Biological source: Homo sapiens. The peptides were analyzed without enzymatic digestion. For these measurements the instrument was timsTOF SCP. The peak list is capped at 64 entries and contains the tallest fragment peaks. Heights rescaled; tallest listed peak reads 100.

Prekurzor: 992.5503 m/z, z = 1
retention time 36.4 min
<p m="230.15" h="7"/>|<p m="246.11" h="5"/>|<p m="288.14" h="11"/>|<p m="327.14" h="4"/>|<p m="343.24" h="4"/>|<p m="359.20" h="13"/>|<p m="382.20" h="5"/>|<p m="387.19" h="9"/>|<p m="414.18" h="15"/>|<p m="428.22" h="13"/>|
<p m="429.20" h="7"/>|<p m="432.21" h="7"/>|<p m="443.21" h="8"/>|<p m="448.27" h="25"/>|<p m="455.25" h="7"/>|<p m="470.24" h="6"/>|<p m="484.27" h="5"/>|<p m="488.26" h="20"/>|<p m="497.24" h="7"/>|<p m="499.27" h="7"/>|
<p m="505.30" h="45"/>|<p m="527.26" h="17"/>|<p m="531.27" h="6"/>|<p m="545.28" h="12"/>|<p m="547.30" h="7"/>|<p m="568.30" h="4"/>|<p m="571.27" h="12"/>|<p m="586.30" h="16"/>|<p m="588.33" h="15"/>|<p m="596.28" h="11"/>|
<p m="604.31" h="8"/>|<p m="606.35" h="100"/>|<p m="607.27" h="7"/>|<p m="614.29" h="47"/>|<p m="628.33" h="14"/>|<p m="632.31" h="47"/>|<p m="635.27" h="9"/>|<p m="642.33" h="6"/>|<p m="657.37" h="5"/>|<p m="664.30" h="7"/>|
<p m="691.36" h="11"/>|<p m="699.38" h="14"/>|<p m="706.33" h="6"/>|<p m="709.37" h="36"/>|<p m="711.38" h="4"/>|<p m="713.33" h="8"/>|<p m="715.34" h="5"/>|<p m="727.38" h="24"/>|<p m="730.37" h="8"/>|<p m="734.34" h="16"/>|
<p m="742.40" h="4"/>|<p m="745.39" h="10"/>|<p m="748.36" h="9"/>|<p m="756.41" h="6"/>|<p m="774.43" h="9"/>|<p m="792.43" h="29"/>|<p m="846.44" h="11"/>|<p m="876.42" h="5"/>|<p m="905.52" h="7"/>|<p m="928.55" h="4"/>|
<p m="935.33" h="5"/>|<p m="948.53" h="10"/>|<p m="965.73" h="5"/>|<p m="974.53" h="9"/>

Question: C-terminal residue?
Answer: Lysine, symbol K.

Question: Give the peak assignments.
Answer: 230.15 [y2-H2O], 246.11 [internal TGS], 288.14 [internal WT], 343.24 [y3-H2O], 359.20 [internal TGSI], 448.27 [y4], 470.24 [b4-H2O], 488.26 [b4], 505.30 [y5], 527.26 [b5-H2O], 545.28 [b5], 588.33 [y6-H2O], 604.31 [a6], 606.35 [y6], 614.29 [b6-H2O], 632.31 [b6], 727.38 [b7-H2O], 745.39 [b7], 774.43 [y7-H2O], 792.43 [y7], 846.44 [b8], 905.52 [y8], 974.53 [precursor-H2O]

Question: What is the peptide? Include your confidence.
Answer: SLWTGSITK, probability 99%